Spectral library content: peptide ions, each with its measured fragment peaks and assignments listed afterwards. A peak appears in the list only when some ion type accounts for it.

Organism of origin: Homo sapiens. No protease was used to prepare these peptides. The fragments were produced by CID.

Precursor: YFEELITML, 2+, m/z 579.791
263.141:2.0 [y_2], 364.190:48.2 [y_3], 477.274:6.6 [y_4], 682.307:7.2 [b_5],
795.393:100.0 [b_6], 896.444:3.5 [b_7], 1027.473:4.8 [b_8]
Assignment confidence: 99%